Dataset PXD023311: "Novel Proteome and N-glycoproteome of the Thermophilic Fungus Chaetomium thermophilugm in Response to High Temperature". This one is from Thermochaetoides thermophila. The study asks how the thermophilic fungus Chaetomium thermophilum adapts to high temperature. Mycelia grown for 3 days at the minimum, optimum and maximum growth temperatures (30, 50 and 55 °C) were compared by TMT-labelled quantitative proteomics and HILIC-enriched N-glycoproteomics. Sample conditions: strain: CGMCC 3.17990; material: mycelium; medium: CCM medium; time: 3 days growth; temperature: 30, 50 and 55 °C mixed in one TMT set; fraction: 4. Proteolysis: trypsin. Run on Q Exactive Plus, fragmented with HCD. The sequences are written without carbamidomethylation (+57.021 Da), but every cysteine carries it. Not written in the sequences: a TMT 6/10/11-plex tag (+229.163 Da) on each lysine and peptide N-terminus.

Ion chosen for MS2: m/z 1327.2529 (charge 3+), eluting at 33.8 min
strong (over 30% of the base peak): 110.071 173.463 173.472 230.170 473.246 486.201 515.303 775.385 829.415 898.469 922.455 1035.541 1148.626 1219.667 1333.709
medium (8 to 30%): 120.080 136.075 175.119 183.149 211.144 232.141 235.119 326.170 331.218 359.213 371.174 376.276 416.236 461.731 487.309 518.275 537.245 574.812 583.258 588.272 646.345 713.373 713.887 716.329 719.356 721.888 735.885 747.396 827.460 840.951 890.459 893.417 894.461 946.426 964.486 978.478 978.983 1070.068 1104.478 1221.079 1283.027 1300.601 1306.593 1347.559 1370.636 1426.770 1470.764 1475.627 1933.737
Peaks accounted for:
m/z 1035.541: b7
m/z 922.455: b6
m/z 110.071: imm. H
m/z 775.385: b5
m/z 473.246: y4-CH4SO
m/z 1333.709: b10
m/z 1219.667: b9
m/z 1148.626: b8
m/z 829.415: y7-CH4SO
m/z 898.469: b14^2
m/z 230.170: cleaved tag
m/z 515.303: b3
m/z 486.201: internal PLDC
m/z 120.080: imm. F
m/z 326.170: internal PLD
m/z 735.885: b11^2
m/z 183.149: internal PL-CO
m/z 175.119: y1
m/z 1347.559: y12-CH4SO
m/z 978.983: b15^2 isotope
m/z 359.213: b1
m/z 893.417: y7
m/z 1470.764: b11
m/z 487.309: a3
m/z 1221.079: b19^2
m/z 1104.478: y9-CH4SO
m/z 646.345: b4
m/z 331.218: a1
m/z 416.236: b2
m/z 537.245: y4
m/z 840.951: b13^2
m/z 588.272: y5-CH4SO
m/z 211.144: internal PL
m/z 371.174: internal CPI
m/z 978.478: b15^2
m/z 583.258: internal PLDCP
m/z 235.119: internal HP
m/z 894.461: a6
m/z 747.396: a5
m/z 716.329: y6-CH4SO
m/z 1475.627: y13-CH4SO
Sequence: EGVMEFLLANHPLDCPICDQGGECDLQDQSM(+15.99)R (confidence 99%)
Modifications: oxidation on M31
Calculated mass: 3978.7518 Da
Precursor error: -3.7 ppm
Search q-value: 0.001
Species: Chaetomium thermophilum
Precursor neutral mass: 3978.737 Da
Order not shown by the fragments: P12-L13, P16-D19, Q20-D25, L26-D28, Q29-M31